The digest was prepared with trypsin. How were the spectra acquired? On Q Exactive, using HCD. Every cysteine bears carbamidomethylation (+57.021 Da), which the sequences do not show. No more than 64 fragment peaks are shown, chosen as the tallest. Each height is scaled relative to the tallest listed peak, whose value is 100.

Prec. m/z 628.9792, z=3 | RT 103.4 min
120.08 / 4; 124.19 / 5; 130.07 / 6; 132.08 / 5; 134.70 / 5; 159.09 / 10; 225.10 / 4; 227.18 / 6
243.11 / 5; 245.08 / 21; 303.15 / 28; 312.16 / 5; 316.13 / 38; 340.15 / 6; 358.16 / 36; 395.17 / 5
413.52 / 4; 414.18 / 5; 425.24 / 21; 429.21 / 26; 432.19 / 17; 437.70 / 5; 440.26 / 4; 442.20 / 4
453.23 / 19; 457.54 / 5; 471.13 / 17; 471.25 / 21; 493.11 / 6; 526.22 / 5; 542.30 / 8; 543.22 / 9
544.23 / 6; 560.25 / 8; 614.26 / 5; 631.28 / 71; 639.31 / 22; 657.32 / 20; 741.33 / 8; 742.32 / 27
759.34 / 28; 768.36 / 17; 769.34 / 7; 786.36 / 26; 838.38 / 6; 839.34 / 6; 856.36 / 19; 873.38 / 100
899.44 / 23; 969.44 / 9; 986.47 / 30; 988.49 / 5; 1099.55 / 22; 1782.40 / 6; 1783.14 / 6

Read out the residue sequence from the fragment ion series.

A precursor at m/z 628.9792 with charge 3+ means a neutral mass of 1883.916 Da.

y-ion series, C-terminus onward, starting at 19.018 (water plus a proton):
y2 303.15: +284.13 = possibly F + H
y3 432.19: +129.04 = E
y4 560.25: +128.06 = Q
y5 631.28: +71.03 = A
y6 759.34: +128.06 = Q
y7 873.38: +114.04 = N
y8 986.47: +113.09 = L/I
y9 1099.55: +113.08 = L/I
Delta (MH+ - last y): 785.37 = a stretch of undetermined residues

The b series is read from the N-terminus and starts from a proton (1.007):
b2 245.08: +244.07 = possibly D + E, or M(+15.99) + P
b3 358.16: +113.08 = L/I
b4 471.25: +113.09 = L/I
b5 657.32: +186.07 = W
b6 786.36: +129.04 = E
b7 899.44: +113.08 = L/I

What the steps support is (244.07 Da)LLWELLNQAQE(284.13 Da); they leave the rest open. Any L could be I.

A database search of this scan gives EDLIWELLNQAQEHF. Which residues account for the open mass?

ED weighs 244.070, for the gap of 244.07.
HF weighs 284.127, for the gap of 284.13.
Whole peptide: calculated 1883.905 Da, measured 1883.916.

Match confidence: 0.99
Peak labels: 873.38 y7, 631.28 y5, 316.13 int(WE), 358.16 b3, 986.47 y8, 759.34 y6, 303.15 y2, 742.32 y6-NH3, 786.36 b6, 429.21 int(IWE), 899.44 b7, 1099.55 y9, 639.31 b5-H2O, 471.25 b4, 245.08 b2, 657.32 b5, 453.23 b4-H2O, 856.36 y7-NH3, 768.36 b6-H2O, 432.19 y3, 159.09 imm W, 543.22 y4-NH3, 969.44 y8-NH3, 741.33 y6-H2O, 560.25 y4, 340.15 b3-H2O, 227.18 int(LI), 614.26 y5-NH3, 243.11 int(NQ), 395.17 int(QEH), 414.18 y3-H2O, 120.08 imm F